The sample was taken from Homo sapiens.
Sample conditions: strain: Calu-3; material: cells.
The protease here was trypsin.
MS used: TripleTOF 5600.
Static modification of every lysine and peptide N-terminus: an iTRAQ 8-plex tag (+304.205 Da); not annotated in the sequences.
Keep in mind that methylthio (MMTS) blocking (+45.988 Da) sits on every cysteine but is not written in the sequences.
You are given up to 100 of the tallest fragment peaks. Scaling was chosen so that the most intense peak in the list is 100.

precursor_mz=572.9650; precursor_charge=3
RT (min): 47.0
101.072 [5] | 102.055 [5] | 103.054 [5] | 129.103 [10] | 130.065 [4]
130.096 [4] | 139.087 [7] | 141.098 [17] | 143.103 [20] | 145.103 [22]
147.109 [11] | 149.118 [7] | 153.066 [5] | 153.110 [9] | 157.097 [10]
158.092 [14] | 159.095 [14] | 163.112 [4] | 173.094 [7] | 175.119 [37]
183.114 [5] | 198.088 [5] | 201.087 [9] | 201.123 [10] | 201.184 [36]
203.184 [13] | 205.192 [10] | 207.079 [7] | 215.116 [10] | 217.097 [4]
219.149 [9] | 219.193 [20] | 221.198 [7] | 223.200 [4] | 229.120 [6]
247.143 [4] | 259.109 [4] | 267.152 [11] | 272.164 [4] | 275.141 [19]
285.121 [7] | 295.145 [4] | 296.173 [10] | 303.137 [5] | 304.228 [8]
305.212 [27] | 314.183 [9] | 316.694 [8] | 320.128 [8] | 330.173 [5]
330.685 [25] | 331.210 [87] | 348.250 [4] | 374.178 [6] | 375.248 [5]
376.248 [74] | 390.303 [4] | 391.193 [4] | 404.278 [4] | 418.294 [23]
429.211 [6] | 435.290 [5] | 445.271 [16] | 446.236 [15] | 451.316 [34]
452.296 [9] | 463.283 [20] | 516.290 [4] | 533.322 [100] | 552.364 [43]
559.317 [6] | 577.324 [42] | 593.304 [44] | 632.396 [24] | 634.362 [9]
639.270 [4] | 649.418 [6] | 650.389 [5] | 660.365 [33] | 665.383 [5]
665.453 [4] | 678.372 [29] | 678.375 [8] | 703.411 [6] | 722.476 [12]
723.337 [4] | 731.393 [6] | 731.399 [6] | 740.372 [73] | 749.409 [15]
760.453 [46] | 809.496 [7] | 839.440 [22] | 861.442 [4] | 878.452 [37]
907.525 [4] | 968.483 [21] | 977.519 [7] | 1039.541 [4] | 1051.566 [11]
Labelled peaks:
y3: 331.210
b1: 376.248
y6: 740.372
y5: 593.304
b3: 577.324
y1: 175.119
b6: 878.452
b4-18: 660.365
b4: 678.372
intact tag: 305.212
y7: 839.440
y8: 968.483
b2: 463.283
b2-18: 445.271
y4: 446.236
b5: 749.409
y1-17: 158.092
int. GV: 157.097
int. GV-28: 129.103
int. EV-28: 201.123
int. AE: 201.087
y3-17: 314.183
int. VF-28: 219.149
b7: 977.519
int. TA: 173.094
y4-17: 429.211
b3-18: 559.317
int. EV: 229.120
b5-18: 731.399
a2: 435.290
imm E: 102.055
a1: 348.250
int. FF: 295.145
int. VF: 247.143
Assignment: ASNTAEVFFDGVR
How sure: confident, 99%
Close rivals: none
Molecular formula: C69[13C]7H117N20[15N]O24; Theoretical neutral mass: 1715.8786 Da; Intensity explained: 48%; Bond coverage: 11 of 12; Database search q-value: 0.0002; Measured neutral mass: 1715.873 Da; Order not fixed by the main ion series: G11-V12